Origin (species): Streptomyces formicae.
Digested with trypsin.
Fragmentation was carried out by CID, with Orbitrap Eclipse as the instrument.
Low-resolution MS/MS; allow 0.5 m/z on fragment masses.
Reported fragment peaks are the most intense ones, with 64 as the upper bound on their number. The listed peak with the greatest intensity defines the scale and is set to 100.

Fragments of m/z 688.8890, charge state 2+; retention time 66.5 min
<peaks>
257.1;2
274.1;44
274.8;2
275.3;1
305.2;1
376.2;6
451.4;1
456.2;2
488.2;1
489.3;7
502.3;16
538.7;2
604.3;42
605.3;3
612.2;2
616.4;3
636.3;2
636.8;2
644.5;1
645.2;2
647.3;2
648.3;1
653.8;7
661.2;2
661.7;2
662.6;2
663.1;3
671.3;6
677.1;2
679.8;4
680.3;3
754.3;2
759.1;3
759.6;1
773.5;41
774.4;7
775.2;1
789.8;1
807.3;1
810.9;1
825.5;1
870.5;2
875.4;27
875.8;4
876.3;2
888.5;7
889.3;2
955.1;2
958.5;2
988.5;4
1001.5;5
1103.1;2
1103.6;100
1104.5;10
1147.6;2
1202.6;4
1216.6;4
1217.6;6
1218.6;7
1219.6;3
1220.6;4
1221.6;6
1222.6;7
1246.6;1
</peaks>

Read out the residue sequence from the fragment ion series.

The precursor ion at m/z 688.8890 carries charge 2+, so its neutral mass is 1375.763 Da.

Take water plus a proton (19.018) as the start and read the y series from the C-terminus:
y2 274.1: +255.1 = tentatively R + V, order unknown
y4 502.3: +228.2 = tentatively D + L/I, or E + V, or M + P, or N + N, order unknown
y(n) 773.5: +271.2 = tentatively D + R, order unknown
y(n) 888.5: +115.0 = D
y(n) 1001.5: +113.0 = L/I
Step from the last y ion to MH+: 375.3 = A with the terminal +304.21

b ions: N-terminus first, starting mass one proton (1.007):
b1 376.2: +375.2 = A with the terminal +304.21
b2 489.3: +113.1 = L/I
b3 604.3: +115.0 = D
b(n) 875.4: +271.1 = tentatively D + R, order unknown
b(n) 988.5: +113.1 = L/I
b(n) 1103.6: +115.1 = D
b(n) 1202.6: +99.0 = V
Beyond the last b ion, up to the whole peptide (MH+, less water): 156.2 = R

The steps fix [+304.2071]-ALD[271.1]LDVR, where a mass stands for residues that they leave open. Each L may be isoleucine.

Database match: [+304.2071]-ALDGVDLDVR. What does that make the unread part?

The gap of 271.1 is GVD, calculated 271.117.
Total: 1375.763 Da calculated, 1375.763 Da from the precursor.

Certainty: 99%
Assignments:
274.1,y2
376.2,b1
489.3,b2
502.3,y4
604.3,b3
605.3,b3 13C
679.8,prec-H2O 2+
773.5,y7
774.4,y7 13C
875.4,b6
888.5,y8
889.3,y8 13C
988.5,b7
1001.5,y9
1103.6,b8
1104.5,b8 13C
1202.6,b9